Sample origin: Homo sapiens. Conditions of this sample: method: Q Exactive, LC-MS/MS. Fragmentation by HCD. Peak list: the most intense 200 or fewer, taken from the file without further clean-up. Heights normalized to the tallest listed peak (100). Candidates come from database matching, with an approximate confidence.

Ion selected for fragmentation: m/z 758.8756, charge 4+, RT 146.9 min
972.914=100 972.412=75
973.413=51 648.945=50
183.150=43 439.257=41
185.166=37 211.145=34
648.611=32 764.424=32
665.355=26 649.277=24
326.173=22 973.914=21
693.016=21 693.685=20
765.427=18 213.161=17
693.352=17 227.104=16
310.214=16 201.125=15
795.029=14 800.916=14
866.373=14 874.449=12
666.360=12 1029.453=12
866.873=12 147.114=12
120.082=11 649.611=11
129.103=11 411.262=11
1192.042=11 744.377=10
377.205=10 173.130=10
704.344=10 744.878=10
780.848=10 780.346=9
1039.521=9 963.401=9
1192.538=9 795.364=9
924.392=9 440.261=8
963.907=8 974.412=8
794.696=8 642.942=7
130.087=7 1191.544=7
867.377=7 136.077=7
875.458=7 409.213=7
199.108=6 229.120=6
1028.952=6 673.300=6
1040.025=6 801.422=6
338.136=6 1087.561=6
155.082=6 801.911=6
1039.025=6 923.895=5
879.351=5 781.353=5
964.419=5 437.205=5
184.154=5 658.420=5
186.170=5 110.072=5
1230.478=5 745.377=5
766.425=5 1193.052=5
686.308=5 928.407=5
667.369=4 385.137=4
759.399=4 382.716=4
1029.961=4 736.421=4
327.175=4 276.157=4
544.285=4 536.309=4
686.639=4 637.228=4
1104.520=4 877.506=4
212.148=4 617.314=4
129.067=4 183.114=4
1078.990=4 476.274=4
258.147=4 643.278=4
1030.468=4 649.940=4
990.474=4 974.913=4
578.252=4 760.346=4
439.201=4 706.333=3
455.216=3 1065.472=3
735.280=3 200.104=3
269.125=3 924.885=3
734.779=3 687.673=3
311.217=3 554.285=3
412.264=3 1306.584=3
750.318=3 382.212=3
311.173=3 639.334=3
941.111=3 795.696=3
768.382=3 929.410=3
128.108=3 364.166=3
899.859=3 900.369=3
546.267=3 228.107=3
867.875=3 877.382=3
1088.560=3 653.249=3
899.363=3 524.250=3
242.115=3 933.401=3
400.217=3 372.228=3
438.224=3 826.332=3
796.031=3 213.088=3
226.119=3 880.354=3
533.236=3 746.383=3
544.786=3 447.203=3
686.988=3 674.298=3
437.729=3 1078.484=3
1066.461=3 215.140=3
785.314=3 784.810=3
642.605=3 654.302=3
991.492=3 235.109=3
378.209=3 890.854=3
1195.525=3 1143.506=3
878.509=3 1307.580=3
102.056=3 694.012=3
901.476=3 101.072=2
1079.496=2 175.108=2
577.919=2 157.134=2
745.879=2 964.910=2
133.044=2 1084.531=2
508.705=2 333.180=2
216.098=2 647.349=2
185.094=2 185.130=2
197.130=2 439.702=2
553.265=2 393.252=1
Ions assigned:
| m/z | ion |
|---|---|
| 147.114 | y1 +K |
| 276.157 | y2 +E |
| 377.205 | y3 +T |
| 476.274 | y4 +V |
| 639.334 | y5 +Y |
| 768.382 | y6 +Q[Deamidated] |
| 928.407 | y7 +C[Carbamidomethyl] |
| 1065.472 | y8 +H |
| 533.236 | y8^2 |
| 654.302 | y10^2 +LE |
| 780.346 | y12^2 +HD |
| 866.373 | y14^2 +GD |
| 577.919 | y14^3 |
| 923.895 | y15^2 +D |
| 972.412 | y16^2 +P |
| 648.611 | y16^3 |
| 1028.952 | y17^2 +I |
| 686.308 | y17^3 |
| 1078.484 | y18^2 +V |
| 1191.544 | y20^2 +PE |
| 794.696 | y20^3 |
| 213.161 | b2 +LV |
| 310.214 | b3 +P |
| 877.506 | b8 |
| 129.103 | y1-18 |
| 130.087 | y1-17 |
| 258.147 | y2-18 |
| 963.401 | y16-18^2 |
| 185.166 | a2 |
| 326.173 | int(VEP) |
| 385.137 | int(PDGD) |
| 439.257 | int(PIVE) |
| 455.216 | int(VEPE) |
| 536.309 | int(PIVEP) |
| 637.228 | int(PDGDHD) |
| 665.355 | int(PIVEPE) |
| 102.056 | imm(E) |
| 110.072 | imm(H) |
| 133.044 | imm(C(cam)) |
| 136.077 | imm(Y) |
| 186.170 | a2 M+1 |
| 311.217 | b3 M+1 |
| 327.175 | int(VEP) M+1 |
| 378.209 | y3 M+1 |
| 440.261 | int(PIVE) M+1 |
| 578.252 | y14^3 M+1 |
| 648.945 | y16^3 M+1 |
| 649.277 | y16^3 M+2 |
| 649.611 | y16^3 M+3 |
| 666.360 | int(PIVEPE) M+1 |
| 686.639 | y17^3 M+1 |
| 780.848 | y12^2 M+1 |
| 781.353 | y12^2 M+2 |
| 795.029 | y20^3 M+1 |
| 795.364 | y20^3 M+2 |
| 795.696 | y20^3 M+3 |
| 866.873 | y14^2 M+1 |
| 867.377 | y14^2 M+2 |
| 867.875 | y14^2 M+3 |
| 878.509 | b8 M+1 |
| 924.392 | y15^2 M+1 |
| 924.885 | y15^2 M+2 |
| 929.410 | y7 M+1 |
| 963.907 | y16-18^2 M+1 |
| 972.914 | y16^2 M+1 |
| 973.413 | y16^2 M+2 |
| 973.914 | y16^2 M+3 |
| 1029.453 | y17^2 M+1 |
| 1029.961 | y17^2 M+2 |
| 1030.468 | y17^2 M+3 |
| 1078.990 | y18^2 M+1 |
| 1079.496 | y18^2 M+2 |
| 1192.042 | y20^2 M+1 |
| 1192.538 | y20^2 M+2 |
Peptide call: LVPIVEPEVIPDGDHDLEHC[Carbamidomethyl]Q[Deamidated]YVTEK
Assignment confidence: confident, 99%
Not ruled out: -
Modifications: carbamidomethylation on C20 and deamidation on Q21
Elemental formula: C134H206N32O46S
Cleavages seen: 18 of 25
From protein: Fructose-bisphosphate aldolase B (ALDOB, P05062)
Position in protein: 183-208
Taxon: Homo sapiens
Neutral mass: 3031.473 Da